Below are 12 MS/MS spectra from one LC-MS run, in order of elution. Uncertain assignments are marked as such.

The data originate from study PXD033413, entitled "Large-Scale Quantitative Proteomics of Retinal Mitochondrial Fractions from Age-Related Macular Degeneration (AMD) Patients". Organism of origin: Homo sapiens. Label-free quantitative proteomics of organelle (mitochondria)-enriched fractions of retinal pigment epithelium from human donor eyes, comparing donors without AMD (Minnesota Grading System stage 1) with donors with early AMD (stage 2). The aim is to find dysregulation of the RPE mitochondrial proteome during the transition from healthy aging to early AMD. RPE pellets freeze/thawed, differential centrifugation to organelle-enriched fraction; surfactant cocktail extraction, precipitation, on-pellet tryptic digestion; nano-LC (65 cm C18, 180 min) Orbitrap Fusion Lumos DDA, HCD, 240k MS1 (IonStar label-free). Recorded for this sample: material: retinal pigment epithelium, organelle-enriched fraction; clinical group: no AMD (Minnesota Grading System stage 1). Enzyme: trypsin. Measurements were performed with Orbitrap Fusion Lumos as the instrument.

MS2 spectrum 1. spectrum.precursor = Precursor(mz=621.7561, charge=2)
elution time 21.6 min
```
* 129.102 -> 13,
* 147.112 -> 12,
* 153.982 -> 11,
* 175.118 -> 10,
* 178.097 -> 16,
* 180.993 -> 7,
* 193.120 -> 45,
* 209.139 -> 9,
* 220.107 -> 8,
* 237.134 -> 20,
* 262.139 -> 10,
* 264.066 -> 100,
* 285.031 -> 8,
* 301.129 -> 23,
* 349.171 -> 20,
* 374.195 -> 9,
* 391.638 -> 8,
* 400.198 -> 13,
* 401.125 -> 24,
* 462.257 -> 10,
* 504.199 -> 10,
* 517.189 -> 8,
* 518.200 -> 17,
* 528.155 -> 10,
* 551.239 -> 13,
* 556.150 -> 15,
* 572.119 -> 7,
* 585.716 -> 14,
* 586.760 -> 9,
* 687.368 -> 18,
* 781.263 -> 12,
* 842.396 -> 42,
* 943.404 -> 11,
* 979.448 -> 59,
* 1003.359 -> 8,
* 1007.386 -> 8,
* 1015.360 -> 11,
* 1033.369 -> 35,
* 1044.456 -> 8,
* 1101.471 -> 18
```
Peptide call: VHHEPQLSDK plus an iron(III) ion in place of three protons (+52.911 Da), site not determined, 0.90
Protein: Calumenin (CALU, O43852)
Explained peaks:
```
* 129.102 -> 13 "y1-H2O+",
* 147.112 -> 12 "y1+",
* 153.982 -> 11 "none",
* 175.118 -> 10 "none",
* 178.097 -> 16 "none",
* 180.993 -> 7 "none",
* 193.120 -> 45 "none",
* 209.139 -> 9 "a2+",
* 220.107 -> 8 "none",
* 237.134 -> 20 "b2+",
* 262.139 -> 10 "y2+",
* 264.066 -> 100 "none",
* 285.031 -> 8 "none",
* 301.129 -> 23 "none",
* 349.171 -> 20 "y3+",
* 374.195 -> 9 "b3+",
* 391.638 -> 8 "none",
* 400.198 -> 13 "none",
* 401.125 -> 24 "none",
* 462.257 -> 10 "y4+",
* 504.199 -> 10 "none",
* 517.189 -> 8 "none",
* 518.200 -> 17 "none",
* 528.155 -> 10 "a4+",
* 551.239 -> 13 "none",
* 556.150 -> 15 "b4+",
* 572.119 -> 7 "none",
* 585.716 -> 14 "none",
* 586.760 -> 9 "none",
* 687.368 -> 18 "y6+",
* 781.263 -> 12 "b6+",
* 842.396 -> 42 "none",
* 943.404 -> 11 "none",
* 979.448 -> 59 "none",
* 1003.359 -> 8 "none",
* 1007.386 -> 8 "none",
* 1015.360 -> 11 "none",
* 1033.369 -> 35 "none",
* 1044.456 -> 8 "none",
* 1101.471 -> 18 "none"
```

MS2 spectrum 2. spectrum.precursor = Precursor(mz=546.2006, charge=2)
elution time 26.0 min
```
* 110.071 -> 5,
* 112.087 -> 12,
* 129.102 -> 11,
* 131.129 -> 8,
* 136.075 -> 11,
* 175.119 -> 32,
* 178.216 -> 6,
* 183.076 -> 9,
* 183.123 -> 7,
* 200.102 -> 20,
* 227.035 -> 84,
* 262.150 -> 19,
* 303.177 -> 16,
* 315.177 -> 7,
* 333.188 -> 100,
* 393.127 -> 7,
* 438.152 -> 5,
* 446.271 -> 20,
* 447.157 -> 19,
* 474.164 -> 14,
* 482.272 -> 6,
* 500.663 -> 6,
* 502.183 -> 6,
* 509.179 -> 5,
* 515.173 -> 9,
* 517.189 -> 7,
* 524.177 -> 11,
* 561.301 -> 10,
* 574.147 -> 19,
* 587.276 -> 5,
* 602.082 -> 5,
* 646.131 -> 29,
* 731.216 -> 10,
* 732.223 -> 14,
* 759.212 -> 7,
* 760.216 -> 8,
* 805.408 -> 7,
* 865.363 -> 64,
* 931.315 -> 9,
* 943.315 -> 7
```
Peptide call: AQYDDIASR and an iron(III) ion in place of three protons (+52.911 Da), position not fixed by the fragments, 0.90
Protein: Keratin, type II cuticular Hb2 (KRT82, Q9NSB4)
Explained peaks:
```
* 110.071 -> 5 "none",
* 112.087 -> 12 "immonium R-NH3",
* 129.102 -> 11 "none",
* 131.129 -> 8 "none",
* 136.075 -> 11 "immonium Y",
* 175.119 -> 32 "y1+",
* 178.216 -> 6 "none",
* 183.076 -> 9 "b2-NH3+",
* 183.123 -> 7 "none",
* 200.102 -> 20 "b2+",
* 227.035 -> 84 "none",
* 262.150 -> 19 "y2+",
* 303.177 -> 16 "none",
* 315.177 -> 7 "y3-H2O+",
* 333.188 -> 100 "y3+",
* 393.127 -> 7 "none",
* 438.152 -> 5 "none",
* 446.271 -> 20 "y4+",
* 447.157 -> 19 "none",
* 474.164 -> 14 "none",
* 482.272 -> 6 "none",
* 500.663 -> 6 "none",
* 502.183 -> 6 "none",
* 509.179 -> 5 "none",
* 515.173 -> 9 "none",
* 517.189 -> 7 "none",
* 524.177 -> 11 "none",
* 561.301 -> 10 "y5+",
* 574.147 -> 19 "none",
* 587.276 -> 5 "none",
* 602.082 -> 5 "none",
* 646.131 -> 29 "b5+",
* 731.216 -> 10 "a6+",
* 732.223 -> 14 "none",
* 759.212 -> 7 "b6+",
* 760.216 -> 8 "none",
* 805.408 -> 7 "none",
* 865.363 -> 64 "none",
* 931.315 -> 9 "none",
* 943.315 -> 7 "none"
```

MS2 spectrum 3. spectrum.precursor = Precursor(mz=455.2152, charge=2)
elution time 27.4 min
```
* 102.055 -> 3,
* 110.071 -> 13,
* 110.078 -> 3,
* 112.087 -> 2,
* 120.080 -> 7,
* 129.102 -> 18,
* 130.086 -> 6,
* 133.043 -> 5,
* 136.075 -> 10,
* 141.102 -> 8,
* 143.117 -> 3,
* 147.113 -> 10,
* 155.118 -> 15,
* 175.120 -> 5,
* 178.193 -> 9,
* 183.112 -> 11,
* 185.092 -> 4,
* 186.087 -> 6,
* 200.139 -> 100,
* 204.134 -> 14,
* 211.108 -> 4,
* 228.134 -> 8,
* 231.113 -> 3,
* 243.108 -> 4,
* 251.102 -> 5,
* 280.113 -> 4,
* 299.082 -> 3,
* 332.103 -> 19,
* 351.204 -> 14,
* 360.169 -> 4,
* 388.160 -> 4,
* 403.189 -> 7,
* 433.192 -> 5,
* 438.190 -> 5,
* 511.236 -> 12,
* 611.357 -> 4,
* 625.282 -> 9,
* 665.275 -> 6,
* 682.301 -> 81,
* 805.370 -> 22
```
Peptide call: NIGNC(cam)FGK, 0.99
Modifications: carbamidomethylation on C5
Chemical formula: C38H60N12O12S
Protein: Retinoid isomerohydrolase (RPE65, Q16518)
Specificity: one end was not made by the enzyme
Explained peaks:
```
* 102.055 -> 3 "none",
* 110.071 -> 13 "none",
* 110.078 -> 3 "none",
* 112.087 -> 2 "none",
* 120.080 -> 7 "immonium F",
* 129.102 -> 18 "y1-H2O+",
* 130.086 -> 6 "y1-NH3+",
* 133.043 -> 5 "immonium C(cam)",
* 136.075 -> 10 "none",
* 141.102 -> 8 "none",
* 143.117 -> 3 "none",
* 147.113 -> 10 "y1+",
* 155.118 -> 15 "none",
* 175.120 -> 5 "none",
* 178.193 -> 9 "none",
* 183.112 -> 11 "none",
* 185.092 -> 4 "none",
* 186.087 -> 6 "none",
* 200.139 -> 100 "a2+",
* 204.134 -> 14 "y2+",
* 211.108 -> 4 "b2-NH3+",
* 228.134 -> 8 "b2+",
* 231.113 -> 3 "none",
* 243.108 -> 4 "none",
* 251.102 -> 5 "none",
* 280.113 -> 4 "none",
* 299.082 -> 3 "none",
* 332.103 -> 19 "GNC(cam) internal",
* 351.204 -> 14 "y3+",
* 360.169 -> 4 "none",
* 388.160 -> 4 "none",
* 403.189 -> 7 "none",
* 433.192 -> 5 "none",
* 438.190 -> 5 "none",
* 511.236 -> 12 "y4+",
* 611.357 -> 4 "none",
* 625.282 -> 9 "y5+",
* 665.275 -> 6 "y6-NH3+",
* 682.301 -> 81 "y6+",
* 805.370 -> 22 "none"
```

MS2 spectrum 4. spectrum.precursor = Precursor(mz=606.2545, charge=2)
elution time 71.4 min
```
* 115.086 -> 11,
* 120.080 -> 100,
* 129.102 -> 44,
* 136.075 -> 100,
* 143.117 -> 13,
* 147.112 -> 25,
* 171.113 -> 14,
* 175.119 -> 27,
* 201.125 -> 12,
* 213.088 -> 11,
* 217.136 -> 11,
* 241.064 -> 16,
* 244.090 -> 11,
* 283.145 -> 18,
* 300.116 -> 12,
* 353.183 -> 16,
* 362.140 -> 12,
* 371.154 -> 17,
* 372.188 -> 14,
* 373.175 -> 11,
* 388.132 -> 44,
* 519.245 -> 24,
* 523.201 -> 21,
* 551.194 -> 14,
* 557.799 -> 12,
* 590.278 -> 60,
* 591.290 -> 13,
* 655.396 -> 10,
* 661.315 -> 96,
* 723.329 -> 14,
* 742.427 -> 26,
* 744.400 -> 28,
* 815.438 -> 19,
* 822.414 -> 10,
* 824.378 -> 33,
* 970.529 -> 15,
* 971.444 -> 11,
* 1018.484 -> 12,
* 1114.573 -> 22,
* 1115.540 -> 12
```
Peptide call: C(pyrocam)PFYAAEQDK, 0.75 or something unlisted, 0.25
Explained peaks:
```
* 115.086 -> 11 "none",
* 120.080 -> 100 "immonium F",
* 129.102 -> 44 "y1-H2O+",
* 136.075 -> 100 "immonium Y",
* 143.117 -> 13 "none",
* 147.112 -> 25 "y1+",
* 171.113 -> 14 "none",
* 175.119 -> 27 "none",
* 201.125 -> 12 "none",
* 213.088 -> 11 "none",
* 217.136 -> 11 "none",
* 241.064 -> 16 "b2+",
* 244.090 -> 11 "none",
* 283.145 -> 18 "none",
* 300.116 -> 12 "none",
* 353.183 -> 16 "none",
* 362.140 -> 12 "none",
* 371.154 -> 17 "none",
* 372.188 -> 14 "y3-H2O+",
* 373.175 -> 11 "y3-NH3+",
* 388.132 -> 44 "b3+",
* 519.245 -> 24 "y4+",
* 523.201 -> 21 "a4+",
* 551.194 -> 14 "b4+",
* 557.799 -> 12 "none",
* 590.278 -> 60 "y5+",
* 591.290 -> 13 "none",
* 655.396 -> 10 "none",
* 661.315 -> 96 "y6+",
* 723.329 -> 14 "none",
* 742.427 -> 26 "none",
* 744.400 -> 28 "none",
* 815.438 -> 19 "none",
* 822.414 -> 10 "none",
* 824.378 -> 33 "y7+",
* 970.529 -> 15 "none",
* 971.444 -> 11 "y8+",
* 1018.484 -> 12 "none",
* 1114.573 -> 22 "none",
* 1115.540 -> 12 "none"
```

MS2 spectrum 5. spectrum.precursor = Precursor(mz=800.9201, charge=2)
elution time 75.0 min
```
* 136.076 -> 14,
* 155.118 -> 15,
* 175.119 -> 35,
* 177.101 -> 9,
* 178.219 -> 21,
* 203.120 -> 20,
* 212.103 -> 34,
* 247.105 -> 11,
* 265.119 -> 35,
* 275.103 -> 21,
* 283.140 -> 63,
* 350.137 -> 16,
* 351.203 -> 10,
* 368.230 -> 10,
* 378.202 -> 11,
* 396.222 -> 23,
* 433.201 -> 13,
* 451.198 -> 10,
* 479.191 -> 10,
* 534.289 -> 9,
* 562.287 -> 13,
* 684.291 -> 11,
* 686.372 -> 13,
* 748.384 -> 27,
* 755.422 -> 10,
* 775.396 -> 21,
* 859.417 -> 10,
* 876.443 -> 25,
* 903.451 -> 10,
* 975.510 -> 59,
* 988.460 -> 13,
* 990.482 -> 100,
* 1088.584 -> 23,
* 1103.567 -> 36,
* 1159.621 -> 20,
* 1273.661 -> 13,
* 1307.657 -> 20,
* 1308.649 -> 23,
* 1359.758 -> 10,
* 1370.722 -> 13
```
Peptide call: VMPNAIVQS(fo)VGVSSGK, 0.75 or VMPNAIVQSVGVSS(fo)GK, 0.05 or VMPNAIVQSVGVS(fo)SGK, 0.05 or something unlisted, 0.15
Protein: Apoptosis-inducing factor 1, mitochondrial (AIFM1, O95831)
Explained peaks (first sequence):
```
* 136.076 -> 14 "none",
* 155.118 -> 15 "none",
* 175.119 -> 35 "none",
* 177.101 -> 9 "none",
* 178.219 -> 21 "none",
* 203.120 -> 20 "a2+",
* 212.103 -> 34 "none",
* 247.105 -> 11 "none",
* 265.119 -> 35 "none",
* 275.103 -> 21 "none",
* 283.140 -> 63 "PNA internal",
* 350.137 -> 16 "none",
* 351.203 -> 10 "none",
* 368.230 -> 10 "none",
* 378.202 -> 11 "y4+",
* 396.222 -> 23 "PNAI internal",
* 433.201 -> 13 "none",
* 451.198 -> 10 "none",
* 479.191 -> 10 "none",
* 534.289 -> 9 "y6+",
* 562.287 -> 13 "none",
* 684.291 -> 11 "none",
* 686.372 -> 13 "none",
* 748.384 -> 27 "y8+",
* 755.422 -> 10 "none",
* 775.396 -> 21 "none",
* 859.417 -> 10 "y9-NH3+",
* 876.443 -> 25 "y9+",
* 903.451 -> 10 "none",
* 975.510 -> 59 "y10+",
* 988.460 -> 13 "none",
* 990.482 -> 100 "none",
* 1088.584 -> 23 "y11+",
* 1103.567 -> 36 "none",
* 1159.621 -> 20 "y12+",
* 1273.661 -> 13 "y13+",
* 1307.657 -> 20 "none",
* 1308.649 -> 23 "none",
* 1359.758 -> 10 "none",
* 1370.722 -> 13 "y14+"
```

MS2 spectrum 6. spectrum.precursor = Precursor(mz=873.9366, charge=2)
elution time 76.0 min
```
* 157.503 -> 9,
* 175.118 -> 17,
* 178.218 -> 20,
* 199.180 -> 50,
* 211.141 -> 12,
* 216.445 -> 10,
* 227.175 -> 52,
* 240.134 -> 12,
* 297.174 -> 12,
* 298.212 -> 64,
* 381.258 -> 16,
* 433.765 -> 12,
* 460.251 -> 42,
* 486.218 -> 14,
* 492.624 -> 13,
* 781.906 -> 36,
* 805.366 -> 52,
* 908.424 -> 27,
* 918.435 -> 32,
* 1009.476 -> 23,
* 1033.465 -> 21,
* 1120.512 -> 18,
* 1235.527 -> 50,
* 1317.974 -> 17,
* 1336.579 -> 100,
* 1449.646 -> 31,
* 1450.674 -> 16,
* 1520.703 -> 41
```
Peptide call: LLALTS(fo)SDLGC(cam)QPSRT, 0.85 or something unlisted, 0.15
Modifications: formylation on S6 and carbamidomethylation on C11
Chemical formula: C72H123N21O27S
Protein: Transmembrane protein 192 (TMEM192, Q8IY95)
Explained peaks:
```
* 157.503 -> 9 "none",
* 175.118 -> 17 "none",
* 178.218 -> 20 "none",
* 199.180 -> 50 "a2+",
* 211.141 -> 12 "none",
* 216.445 -> 10 "none",
* 227.175 -> 52 "b2+",
* 240.134 -> 12 "none",
* 297.174 -> 12 "none",
* 298.212 -> 64 "b3+",
* 381.258 -> 16 "none",
* 433.765 -> 12 "none",
* 460.251 -> 42 "y4+",
* 486.218 -> 14 "none",
* 492.624 -> 13 "none",
* 781.906 -> 36 "none",
* 805.366 -> 52 "y7+",
* 908.424 -> 27 "none",
* 918.435 -> 32 "y8+",
* 1009.476 -> 23 "none",
* 1033.465 -> 21 "y9+",
* 1120.512 -> 18 "y10+",
* 1235.527 -> 50 "y11+",
* 1317.974 -> 17 "none",
* 1336.579 -> 100 "y12+",
* 1449.646 -> 31 "y13+",
* 1450.674 -> 16 "none",
* 1520.703 -> 41 "y14+"
```

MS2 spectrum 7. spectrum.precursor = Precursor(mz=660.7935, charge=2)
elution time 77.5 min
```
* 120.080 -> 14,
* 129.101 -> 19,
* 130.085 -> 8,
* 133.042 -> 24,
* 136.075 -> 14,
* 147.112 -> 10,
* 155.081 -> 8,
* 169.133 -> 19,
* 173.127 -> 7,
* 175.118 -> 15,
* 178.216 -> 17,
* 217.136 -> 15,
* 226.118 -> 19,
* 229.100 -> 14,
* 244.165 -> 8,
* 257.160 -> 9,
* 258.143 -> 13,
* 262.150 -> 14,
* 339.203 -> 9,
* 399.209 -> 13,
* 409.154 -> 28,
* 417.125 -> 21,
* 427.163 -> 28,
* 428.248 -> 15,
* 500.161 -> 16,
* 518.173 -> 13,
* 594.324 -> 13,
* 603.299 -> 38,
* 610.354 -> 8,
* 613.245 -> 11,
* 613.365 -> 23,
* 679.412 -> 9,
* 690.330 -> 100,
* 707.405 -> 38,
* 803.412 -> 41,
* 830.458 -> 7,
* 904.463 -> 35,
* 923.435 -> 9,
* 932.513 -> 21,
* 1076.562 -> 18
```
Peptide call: C(pyrocam)IC(cam)TLSGFHSR, 0.75 or something unlisted, 0.25
Explained peaks:
```
* 120.080 -> 14 "immonium F",
* 129.101 -> 19 "none",
* 130.085 -> 8 "none",
* 133.042 -> 24 "immonium C(cam)",
* 136.075 -> 14 "none",
* 147.112 -> 10 "none",
* 155.081 -> 8 "none",
* 169.133 -> 19 "none",
* 173.127 -> 7 "none",
* 175.118 -> 15 "y1+",
* 178.216 -> 17 "none",
* 217.136 -> 15 "none",
* 226.118 -> 19 "none",
* 229.100 -> 14 "a2+",
* 244.165 -> 8 "none",
* 257.160 -> 9 "none",
* 258.143 -> 13 "LSG internal",
* 262.150 -> 14 "y2+",
* 339.203 -> 9 "none",
* 399.209 -> 13 "y3+",
* 409.154 -> 28 "none",
* 417.125 -> 21 "b3+",
* 427.163 -> 28 "none",
* 428.248 -> 15 "none",
* 500.161 -> 16 "b4-H2O+",
* 518.173 -> 13 "b4+",
* 594.324 -> 13 "none",
* 603.299 -> 38 "y5+",
* 610.354 -> 8 "none",
* 613.245 -> 11 "b5-H2O+",
* 613.365 -> 23 "none",
* 679.412 -> 9 "none",
* 690.330 -> 100 "y6+",
* 707.405 -> 38 "none",
* 803.412 -> 41 "y7+",
* 830.458 -> 7 "none",
* 904.463 -> 35 "y8+",
* 923.435 -> 9 "none",
* 932.513 -> 21 "none",
* 1076.562 -> 18 "none"
```

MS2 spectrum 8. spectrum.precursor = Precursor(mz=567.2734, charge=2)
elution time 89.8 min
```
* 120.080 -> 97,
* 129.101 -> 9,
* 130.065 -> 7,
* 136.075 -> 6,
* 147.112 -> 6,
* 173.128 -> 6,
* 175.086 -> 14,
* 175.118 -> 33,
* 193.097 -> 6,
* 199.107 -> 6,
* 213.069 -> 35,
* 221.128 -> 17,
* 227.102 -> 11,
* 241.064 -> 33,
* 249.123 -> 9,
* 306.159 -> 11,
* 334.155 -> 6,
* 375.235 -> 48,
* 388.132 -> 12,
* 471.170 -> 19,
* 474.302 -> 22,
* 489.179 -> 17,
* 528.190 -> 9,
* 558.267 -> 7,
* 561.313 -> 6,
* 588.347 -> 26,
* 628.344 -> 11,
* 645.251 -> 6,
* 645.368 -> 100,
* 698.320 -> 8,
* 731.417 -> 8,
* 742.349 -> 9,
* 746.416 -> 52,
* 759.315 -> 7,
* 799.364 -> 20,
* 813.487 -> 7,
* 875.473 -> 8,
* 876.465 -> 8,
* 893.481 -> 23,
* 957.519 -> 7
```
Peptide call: C(pyrocam)PFTGNVSIR, 0.75 or something unlisted, 0.25
Explained peaks:
```
* 120.080 -> 97 "immonium F",
* 129.101 -> 9 "none",
* 130.065 -> 7 "none",
* 136.075 -> 6 "none",
* 147.112 -> 6 "none",
* 173.128 -> 6 "none",
* 175.086 -> 14 "none",
* 175.118 -> 33 "y1+",
* 193.097 -> 6 "none",
* 199.107 -> 6 "none",
* 213.069 -> 35 "a2+",
* 221.128 -> 17 "FT-CO internal",
* 227.102 -> 11 "none",
* 241.064 -> 33 "b2+",
* 249.123 -> 9 "FT internal",
* 306.159 -> 11 "none",
* 334.155 -> 6 "none",
* 375.235 -> 48 "y3+",
* 388.132 -> 12 "b3+",
* 471.170 -> 19 "b4-H2O+",
* 474.302 -> 22 "y4+",
* 489.179 -> 17 "b4+",
* 528.190 -> 9 "b5-H2O+",
* 558.267 -> 7 "precursor-H2O++",
* 561.313 -> 6 "none",
* 588.347 -> 26 "y5+",
* 628.344 -> 11 "y6-NH3+",
* 645.251 -> 6 "none",
* 645.368 -> 100 "y6+",
* 698.320 -> 8 "none",
* 731.417 -> 8 "none",
* 742.349 -> 9 "none",
* 746.416 -> 52 "y7+",
* 759.315 -> 7 "b7+",
* 799.364 -> 20 "none",
* 813.487 -> 7 "none",
* 875.473 -> 8 "y8-H2O+",
* 876.465 -> 8 "y8-NH3+",
* 893.481 -> 23 "y8+",
* 957.519 -> 7 "none"
```

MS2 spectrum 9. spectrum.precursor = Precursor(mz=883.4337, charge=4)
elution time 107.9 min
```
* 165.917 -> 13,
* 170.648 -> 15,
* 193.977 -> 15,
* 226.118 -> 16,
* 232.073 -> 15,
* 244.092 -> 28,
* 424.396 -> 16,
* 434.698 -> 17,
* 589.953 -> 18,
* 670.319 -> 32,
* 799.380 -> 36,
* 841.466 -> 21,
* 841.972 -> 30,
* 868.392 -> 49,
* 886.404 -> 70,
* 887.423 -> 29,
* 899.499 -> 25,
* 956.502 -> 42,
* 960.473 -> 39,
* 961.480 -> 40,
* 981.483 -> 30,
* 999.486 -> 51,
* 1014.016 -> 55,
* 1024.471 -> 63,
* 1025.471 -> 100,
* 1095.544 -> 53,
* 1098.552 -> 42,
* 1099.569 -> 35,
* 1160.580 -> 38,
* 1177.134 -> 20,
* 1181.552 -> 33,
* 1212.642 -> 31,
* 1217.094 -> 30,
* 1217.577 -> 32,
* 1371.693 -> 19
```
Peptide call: FAHTNVESLVNEYDDN(deam)GEGIILFRPSHLTNK, 0.75 or FAHTNVESLVNEYDDNGEGIILFRPSHLTN(deam)K, 0.10 or something unlisted, 0.15
Protein: Protein disulfide-isomerase A3 (PDIA3, P30101)
Explained peaks (first sequence):
```
* 165.917 -> 13 "none",
* 170.648 -> 15 "none",
* 193.977 -> 15 "none",
* 226.118 -> 16 "none",
* 232.073 -> 15 "none",
* 244.092 -> 28 "NE internal",
* 424.396 -> 16 "none",
* 434.698 -> 17 "b8-H2O++",
* 589.953 -> 18 "none",
* 670.319 -> 32 "b6+",
* 799.380 -> 36 "b7+",
* 841.466 -> 21 "y15++",
* 841.972 -> 30 "y15++ M+1",
* 868.392 -> 49 "b8-H2O+",
* 886.404 -> 70 "b8+",
* 887.423 -> 29 "none",
* 899.499 -> 25 "none",
* 956.502 -> 42 "y17++",
* 960.473 -> 39 "none",
* 961.480 -> 40 "none",
* 981.483 -> 30 "b9-H2O+",
* 999.486 -> 51 "b9+",
* 1014.016 -> 55 "y18++",
* 1024.471 -> 63 "none",
* 1025.471 -> 100 "none",
* 1095.544 -> 53 "y19++",
* 1098.552 -> 42 "b10+",
* 1099.569 -> 35 "none",
* 1160.580 -> 38 "none",
* 1177.134 -> 20 "none",
* 1181.552 -> 33 "none",
* 1212.642 -> 31 "none",
* 1217.094 -> 30 "y21++",
* 1217.577 -> 32 "none",
* 1371.693 -> 19 "none"
```

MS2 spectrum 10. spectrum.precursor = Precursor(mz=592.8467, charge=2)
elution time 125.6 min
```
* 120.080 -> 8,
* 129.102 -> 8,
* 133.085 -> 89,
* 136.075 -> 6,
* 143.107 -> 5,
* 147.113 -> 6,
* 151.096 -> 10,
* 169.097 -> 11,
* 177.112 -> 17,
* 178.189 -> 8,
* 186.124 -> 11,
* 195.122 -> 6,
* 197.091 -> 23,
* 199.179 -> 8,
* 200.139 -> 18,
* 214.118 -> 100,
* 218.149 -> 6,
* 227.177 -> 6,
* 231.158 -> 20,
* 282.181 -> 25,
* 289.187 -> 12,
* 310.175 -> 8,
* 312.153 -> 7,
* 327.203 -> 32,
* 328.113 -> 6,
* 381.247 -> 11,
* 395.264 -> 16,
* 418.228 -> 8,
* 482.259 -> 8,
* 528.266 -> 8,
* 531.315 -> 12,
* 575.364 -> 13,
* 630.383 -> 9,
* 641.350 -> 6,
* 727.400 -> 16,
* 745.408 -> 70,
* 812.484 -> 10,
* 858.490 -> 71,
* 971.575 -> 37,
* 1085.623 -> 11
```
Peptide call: VNLLS(fo)VLEAAK, 0.90
Modifications: formylation on S5
Chemical formula: C53H93N13O17
Protein: Peroxiredoxin-like 2A (PRXL2A, Q9BRX8)
Explained peaks:
```
* 120.080 -> 8 "none",
* 129.102 -> 8 "y1-H2O+",
* 133.085 -> 89 "none",
* 136.075 -> 6 "none",
* 143.107 -> 5 "none",
* 147.113 -> 6 "y1+",
* 151.096 -> 10 "none",
* 169.097 -> 11 "none",
* 177.112 -> 17 "none",
* 178.189 -> 8 "none",
* 186.124 -> 11 "a2+",
* 195.122 -> 6 "none",
* 197.091 -> 23 "b2-NH3+",
* 199.179 -> 8 "LL-CO internal",
* 200.139 -> 18 "y2-H2O+",
* 214.118 -> 100 "b2+",
* 218.149 -> 6 "y2+",
* 227.177 -> 6 "LL internal",
* 231.158 -> 20 "none",
* 282.181 -> 25 "none",
* 289.187 -> 12 "y3+",
* 310.175 -> 8 "b3-NH3+",
* 312.153 -> 7 "none",
* 327.203 -> 32 "b3+",
* 328.113 -> 6 "none",
* 381.247 -> 11 "none",
* 395.264 -> 16 "none",
* 418.228 -> 8 "y4+",
* 482.259 -> 8 "none",
* 528.266 -> 8 "none",
* 531.315 -> 12 "y5+",
* 575.364 -> 13 "none",
* 630.383 -> 9 "y6+",
* 641.350 -> 6 "none",
* 727.400 -> 16 "y7-H2O+",
* 745.408 -> 70 "y7+",
* 812.484 -> 10 "none",
* 858.490 -> 71 "y8+",
* 971.575 -> 37 "y9+",
* 1085.623 -> 11 "y10+"
```

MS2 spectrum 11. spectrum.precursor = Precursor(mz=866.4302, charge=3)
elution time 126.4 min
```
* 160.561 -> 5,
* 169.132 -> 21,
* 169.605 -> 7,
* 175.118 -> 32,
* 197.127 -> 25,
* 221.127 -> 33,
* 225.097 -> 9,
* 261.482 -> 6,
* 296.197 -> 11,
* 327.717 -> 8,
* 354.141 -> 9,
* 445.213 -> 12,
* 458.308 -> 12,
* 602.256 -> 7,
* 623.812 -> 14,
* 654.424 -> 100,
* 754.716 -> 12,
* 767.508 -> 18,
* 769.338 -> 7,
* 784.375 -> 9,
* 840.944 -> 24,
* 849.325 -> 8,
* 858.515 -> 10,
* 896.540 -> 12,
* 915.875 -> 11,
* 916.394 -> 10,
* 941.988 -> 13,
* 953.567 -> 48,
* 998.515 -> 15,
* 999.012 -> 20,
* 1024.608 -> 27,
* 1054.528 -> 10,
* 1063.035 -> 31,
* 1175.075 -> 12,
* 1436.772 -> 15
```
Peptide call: TFSHELSDFGLESTAGEIPVVAIR with a sodium ion in place of a proton (+21.982 Da); the site is not settled, 0.90
Protein: Protein disulfide-isomerase A3 (PDIA3, P30101)
Explained peaks:
```
* 160.561 -> 5 "none",
* 169.132 -> 21 "PV-CO internal",
* 169.605 -> 7 "none",
* 175.118 -> 32 "y1+",
* 197.127 -> 25 "PV internal",
* 221.127 -> 33 "a2+",
* 225.097 -> 9 "SH internal",
* 261.482 -> 6 "none",
* 296.197 -> 11 "PVV internal",
* 327.717 -> 8 "y6++",
* 354.141 -> 9 "SHE internal",
* 445.213 -> 12 "none",
* 458.308 -> 12 "y4+",
* 602.256 -> 7 "b5+",
* 623.812 -> 14 "none",
* 654.424 -> 100 "y6+",
* 754.716 -> 12 "y21+++",
* 767.508 -> 18 "y7+",
* 769.338 -> 7 "none",
* 784.375 -> 9 "b7-H2O+",
* 840.944 -> 24 "y16++",
* 849.325 -> 8 "none",
* 858.515 -> 10 "none",
* 896.540 -> 12 "y8+",
* 915.875 -> 11 "b17++",
* 916.394 -> 10 "none",
* 941.988 -> 13 "y18++",
* 953.567 -> 48 "y9+",
* 998.515 -> 15 "y19++",
* 999.012 -> 20 "y19++ M+1",
* 1024.608 -> 27 "y10+",
* 1054.528 -> 10 "y20-NH3++",
* 1063.035 -> 31 "y20++",
* 1175.075 -> 12 "y22++",
* 1436.772 -> 15 "none"
```

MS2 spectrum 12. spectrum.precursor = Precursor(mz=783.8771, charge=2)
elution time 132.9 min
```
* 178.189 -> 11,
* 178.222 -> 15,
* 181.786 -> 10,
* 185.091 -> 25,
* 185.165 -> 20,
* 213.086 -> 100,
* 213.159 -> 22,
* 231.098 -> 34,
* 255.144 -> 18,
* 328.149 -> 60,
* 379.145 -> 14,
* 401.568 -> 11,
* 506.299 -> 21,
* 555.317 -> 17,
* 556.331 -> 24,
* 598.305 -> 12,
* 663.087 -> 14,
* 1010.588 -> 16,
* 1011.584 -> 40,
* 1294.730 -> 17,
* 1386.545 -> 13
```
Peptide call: IVITEFGTC(cam)AFPDP, 0.90
Modifications: carbamidomethylation on C9
Chemical formula: C72H107N15O22S
Protein: Retinoid isomerohydrolase (RPE65, Q16518)
Specificity: one end was not made by the enzyme
Explained peaks:
```
* 178.189 -> 11 "none",
* 178.222 -> 15 "none",
* 181.786 -> 10 "none",
* 185.091 -> 25 "none",
* 185.165 -> 20 "a2+",
* 213.086 -> 100 "y2-H2O+",
* 213.159 -> 22 "b2+",
* 231.098 -> 34 "y2+",
* 255.144 -> 18 "none",
* 328.149 -> 60 "y3+",
* 379.145 -> 14 "C(cam)AF internal",
* 401.568 -> 11 "none",
* 506.299 -> 21 "none",
* 555.317 -> 17 "none",
* 556.331 -> 24 "b5+",
* 598.305 -> 12 "none",
* 663.087 -> 14 "none",
* 1010.588 -> 16 "none",
* 1011.584 -> 40 "none",
* 1294.730 -> 17 "none",
* 1386.545 -> 13 "none"
```